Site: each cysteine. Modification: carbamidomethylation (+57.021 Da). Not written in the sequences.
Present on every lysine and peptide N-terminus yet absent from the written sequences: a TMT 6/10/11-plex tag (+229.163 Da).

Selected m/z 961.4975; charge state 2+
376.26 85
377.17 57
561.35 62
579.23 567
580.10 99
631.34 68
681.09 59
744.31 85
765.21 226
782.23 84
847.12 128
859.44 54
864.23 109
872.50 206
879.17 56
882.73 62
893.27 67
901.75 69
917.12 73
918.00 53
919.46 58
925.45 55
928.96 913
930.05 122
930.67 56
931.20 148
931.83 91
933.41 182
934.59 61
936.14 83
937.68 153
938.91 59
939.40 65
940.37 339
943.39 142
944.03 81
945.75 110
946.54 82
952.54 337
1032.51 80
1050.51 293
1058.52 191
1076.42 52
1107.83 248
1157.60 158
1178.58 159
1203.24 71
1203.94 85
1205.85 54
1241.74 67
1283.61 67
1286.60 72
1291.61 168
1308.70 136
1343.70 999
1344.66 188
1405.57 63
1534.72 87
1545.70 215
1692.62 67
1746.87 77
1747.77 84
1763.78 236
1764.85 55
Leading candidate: FSDGEVSVQINENVR
Probability correct: 99%
Formula: C79[13C]4H133N22[15N]O29
Precursor mass error: +3.1 ppm
Residues the ladder does not order: S2-D3, S7-V8, N13-R15
Fragment ions:
mz,ion
377.17,b1
561.35,b3-H2O
579.23,b3
580.10,b3 M+1
631.34,y5
744.31,y6
765.21,b5
872.50,y7
933.41,b7-H2O
934.59,b7-H2O M+1
952.54,precursor-H2O++
1032.51,b8-H2O
1050.51,b8
1058.52,y9
1157.60,y10
1178.58,b9
1286.60,y11
1291.61,b10
1343.70,y12
1344.66,y12 M+1
1405.57,b11
1534.72,b12
1545.70,y14

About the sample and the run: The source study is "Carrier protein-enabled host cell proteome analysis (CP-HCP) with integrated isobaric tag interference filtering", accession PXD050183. Sample species: Escherichia coli. DH5-alpha E. coli grown in LB, lysed, trypsin-digested, TMT-labelled and multiplexed with varying carrier proteome and BSA; analysed on Orbitrap Fusion by data-dependent MS2 or SPS-MS3 with real-time search. Sample details: strain: DH5-alpha; material: cell lysate digest; medium: LB broth. Digestion: trypsin. Mass spectrometer: Orbitrap Fusion. Fragmentation method: CID. Fragment masses are of low resolution, good to about 0.5 m/z.